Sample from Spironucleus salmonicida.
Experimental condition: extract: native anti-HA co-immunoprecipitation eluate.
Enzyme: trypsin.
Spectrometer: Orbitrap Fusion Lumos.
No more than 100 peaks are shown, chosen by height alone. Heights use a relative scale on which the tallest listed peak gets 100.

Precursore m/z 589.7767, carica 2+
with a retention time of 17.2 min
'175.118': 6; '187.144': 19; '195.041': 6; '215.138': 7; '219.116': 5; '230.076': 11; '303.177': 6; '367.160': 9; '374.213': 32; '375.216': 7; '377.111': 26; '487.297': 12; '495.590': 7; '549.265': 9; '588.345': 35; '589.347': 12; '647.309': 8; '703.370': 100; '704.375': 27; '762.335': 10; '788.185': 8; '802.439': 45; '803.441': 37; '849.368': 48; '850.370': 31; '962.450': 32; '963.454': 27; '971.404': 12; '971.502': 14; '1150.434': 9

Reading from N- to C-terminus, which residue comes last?
Arginine, written R.

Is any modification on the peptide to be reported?
Yes. Mods: oxidation on M3.

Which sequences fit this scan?
DNM(ox)VDTIAQR (very strong)

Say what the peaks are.
175.118 y_1; 187.144 internal TI-CO; 215.138 internal TI; 230.076 b_2; 303.177 y_2; 374.213 y_3; 375.216 y_3 isotope; 377.111 b_3; 487.297 y_4; 703.370 y_6; 704.375 y_6 isotope; 802.439 y_7; 803.441 y_7 isotope

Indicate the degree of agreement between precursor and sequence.
The calculated m/z is 589.7771, so the error is -0.8 ppm.

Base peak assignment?
At m/z 703.370 the ion is y_6, which denotes the last 6 residues (DTIAQR), charge 1+.